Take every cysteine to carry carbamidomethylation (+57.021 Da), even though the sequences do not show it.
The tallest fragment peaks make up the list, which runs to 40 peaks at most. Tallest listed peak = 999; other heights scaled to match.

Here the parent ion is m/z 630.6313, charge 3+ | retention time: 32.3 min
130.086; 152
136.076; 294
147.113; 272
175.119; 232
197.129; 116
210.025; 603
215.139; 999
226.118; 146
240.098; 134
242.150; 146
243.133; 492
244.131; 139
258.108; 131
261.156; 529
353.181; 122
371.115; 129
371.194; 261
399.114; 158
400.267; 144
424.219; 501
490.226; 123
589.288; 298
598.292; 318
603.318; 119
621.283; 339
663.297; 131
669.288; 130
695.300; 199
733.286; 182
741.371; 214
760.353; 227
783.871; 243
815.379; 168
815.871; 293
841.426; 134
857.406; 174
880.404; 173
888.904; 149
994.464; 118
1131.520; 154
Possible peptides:
1. IEQLQM[Oxidation]HDNNNIYNK - very high
Chemical formula: C79H124N24O28S
Share of listed intensity explained: 57%
Cleavages seen: 8 of 14
Protein match: Importin subunit alpha (Esi_0254_0021, D8LJF5)
Residues: 486-500
Organism: Ectocarpus siliculosus
Measured neutral mass: 1888.872 Da
Residues the ladder does not order: L4-M6, D8-I12
Fragment ions: 130.086 (y(1)-NH3+), 136.076 (immonium Y), 147.113 (y(1)+), 215.139 (a(2)+), 240.098 (internal EQ-H2O), 242.150 (internal QL), 243.133 (b(2)+), 244.131 (y(2)-NH3+), 258.108 (internal EQ), 261.156 (y(2)+), 353.181 (b(3)-H2O+), 371.194 (b(3)+), 424.219 (y(3)+), 695.300 (y(11)-NH3++), 760.353 (y(12)++), 815.379 (b(13)++), 815.871 (y(13)-NH3++), 888.904 (y(14)++), 994.464 (y(8)+), 1131.520 (y(9)+)

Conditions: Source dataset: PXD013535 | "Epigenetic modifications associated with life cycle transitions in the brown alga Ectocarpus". Taxonomy: Ectocarpus siliculosus. The digest was prepared with trypsin. These are HCD spectra acquired on Q Exactive HF-X.